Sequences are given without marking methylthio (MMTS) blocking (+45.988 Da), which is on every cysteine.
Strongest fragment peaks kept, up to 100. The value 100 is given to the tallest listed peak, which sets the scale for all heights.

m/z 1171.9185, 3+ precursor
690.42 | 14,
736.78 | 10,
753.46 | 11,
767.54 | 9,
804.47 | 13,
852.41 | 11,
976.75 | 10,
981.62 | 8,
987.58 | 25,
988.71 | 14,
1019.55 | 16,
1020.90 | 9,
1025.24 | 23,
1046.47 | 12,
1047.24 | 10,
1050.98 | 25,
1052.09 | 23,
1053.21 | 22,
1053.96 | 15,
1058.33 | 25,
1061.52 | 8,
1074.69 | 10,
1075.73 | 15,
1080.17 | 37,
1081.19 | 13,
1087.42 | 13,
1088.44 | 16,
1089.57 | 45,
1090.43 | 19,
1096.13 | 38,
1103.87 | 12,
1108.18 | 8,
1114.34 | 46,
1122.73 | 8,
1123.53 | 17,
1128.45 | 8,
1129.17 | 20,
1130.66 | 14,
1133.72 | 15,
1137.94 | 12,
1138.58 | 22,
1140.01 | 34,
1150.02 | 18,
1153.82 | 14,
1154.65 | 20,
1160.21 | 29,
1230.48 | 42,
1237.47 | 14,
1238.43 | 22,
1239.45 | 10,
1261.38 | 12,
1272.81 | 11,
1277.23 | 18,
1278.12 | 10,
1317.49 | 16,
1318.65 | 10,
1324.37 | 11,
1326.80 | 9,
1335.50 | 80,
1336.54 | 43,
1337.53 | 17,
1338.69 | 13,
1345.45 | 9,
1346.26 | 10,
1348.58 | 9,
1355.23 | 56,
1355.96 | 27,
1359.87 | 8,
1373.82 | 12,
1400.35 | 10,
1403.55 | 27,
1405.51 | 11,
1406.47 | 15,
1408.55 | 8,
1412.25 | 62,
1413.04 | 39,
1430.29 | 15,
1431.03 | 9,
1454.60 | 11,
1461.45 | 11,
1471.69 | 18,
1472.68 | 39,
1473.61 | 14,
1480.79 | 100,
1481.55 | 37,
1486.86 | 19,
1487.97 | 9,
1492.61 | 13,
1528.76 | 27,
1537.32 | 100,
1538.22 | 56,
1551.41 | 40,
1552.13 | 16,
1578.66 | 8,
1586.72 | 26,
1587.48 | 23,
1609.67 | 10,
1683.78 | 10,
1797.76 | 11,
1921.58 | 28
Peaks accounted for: 690.42 [b6], 767.54 [y7], 804.47 [b7], 1020.90 [b18^2+], 1088.44 [y20^2+], 1089.57 [b19^2+], 1096.13 [y30^3+], 1123.53 [b10], 1137.94 [y21^2+ or b20^2+], 1238.43 [y12 or b11], 1277.23 [y23^2+], 1324.37 [b24^2+], 1326.80 [y24^2+], 1335.50 [y13], 1336.54 [y13 13C], 1355.23 [y25^2+], 1373.82 [b25^2+], 1408.55 [b13], 1412.25 [y26^2+], 1430.29 [b26^2+], 1454.60 [y14-H2O], 1472.68 [y14], 1473.61 [y14 13C], 1480.79 [y27^2+], 1486.86 [b27^2+], 1537.32 [y28^2+], 1551.41 [b28^2+], 1586.72 [y29^2+], 1683.78 [b31^2+], 1797.76 [b16]
Call: NLLVIHNGVYDVAEFLNEHPGGEEVLLEHAGK at M+1 (confidence 90%)
Elemental formula: C158H242N42O49
Backbone bonds with an ion: 20 of 31
Protein match: Cytochrome b5 (BEMITA_LOCUS7155, A0A9P0ADF2)
Position in protein: 22-53
Taxon: Bemisia tabaci
Observed mass: 3512.734 Da (M+1 peak)
Order not shown by the fragments: N1-L2, D11-V12, E14-L16, N17-E18, P20-E24, H29-G31

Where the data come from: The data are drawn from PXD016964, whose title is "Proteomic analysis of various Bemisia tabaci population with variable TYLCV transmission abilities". Sample origin: Bemisia tabaci. Protein digestion was performed with trypsin. MS used: LTQ Orbitrap Velos. Expect fragment mass errors of up to 0.5 m/z.